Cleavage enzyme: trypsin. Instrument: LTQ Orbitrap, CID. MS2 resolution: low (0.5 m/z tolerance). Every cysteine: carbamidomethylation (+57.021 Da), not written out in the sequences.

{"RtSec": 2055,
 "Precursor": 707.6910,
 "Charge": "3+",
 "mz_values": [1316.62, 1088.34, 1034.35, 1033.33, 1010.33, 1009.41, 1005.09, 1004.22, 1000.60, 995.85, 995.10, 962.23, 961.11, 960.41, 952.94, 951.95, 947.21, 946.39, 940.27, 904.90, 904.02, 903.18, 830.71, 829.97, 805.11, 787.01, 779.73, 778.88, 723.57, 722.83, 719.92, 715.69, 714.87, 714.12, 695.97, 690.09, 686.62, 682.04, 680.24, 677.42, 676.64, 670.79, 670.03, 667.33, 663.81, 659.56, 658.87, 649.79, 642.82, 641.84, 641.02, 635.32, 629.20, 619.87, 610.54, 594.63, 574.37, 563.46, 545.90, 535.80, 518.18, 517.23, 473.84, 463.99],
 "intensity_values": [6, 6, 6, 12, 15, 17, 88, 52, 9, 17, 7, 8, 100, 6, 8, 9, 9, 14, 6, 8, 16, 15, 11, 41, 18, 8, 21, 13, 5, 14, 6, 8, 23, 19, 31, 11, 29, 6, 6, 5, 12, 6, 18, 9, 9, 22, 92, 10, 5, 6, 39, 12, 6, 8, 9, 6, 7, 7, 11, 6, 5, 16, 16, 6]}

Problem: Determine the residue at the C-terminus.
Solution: Lysine (K).

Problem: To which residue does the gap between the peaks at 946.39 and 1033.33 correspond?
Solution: The spacing comes out at 86.94. That corresponds to serine (S), residue mass 87.03.

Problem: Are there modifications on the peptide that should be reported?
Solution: Yes. Modification(s): oxidation on M4.

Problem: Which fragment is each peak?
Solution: 574.37 is y6, 946.39 is y9, 473.84 is y9++, 1033.33 is y10, 517.23 is y10++, 610.54 is y11++, 1316.62 is y12, 658.87 is y12++, 722.83 is y13++, 779.73 is y14++, 829.97 is y15++, 903.18 is y16++, 961.11 is y17++, 641.02 is y17+++, 1004.22 is y18++, 670.03 is y18+++, 805.11 is b7, 1088.34 is b9, 649.79 is y12-H2O++, 951.95 is y17-H2O++, 947.21 is y9 isotope, 1034.35 is y10 isotope

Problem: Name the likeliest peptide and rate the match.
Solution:
1) ISDM[Oxidation]TIQPWSPFQAGNGKK (confident, 99%)

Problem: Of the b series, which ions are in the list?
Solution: b7 and b9.

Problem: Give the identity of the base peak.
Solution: The peak at m/z 961.11 is assigned to y17++, which represents the last 17 residues (DMTIQPWSPFQAGNGKK), charge 2+.

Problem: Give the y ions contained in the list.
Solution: y6, y9, y10, y11, y12, y13, y14, y15, y16, y17 and y18.

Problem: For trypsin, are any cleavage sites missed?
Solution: The missed-cleavage count is 1, with no cut after K18.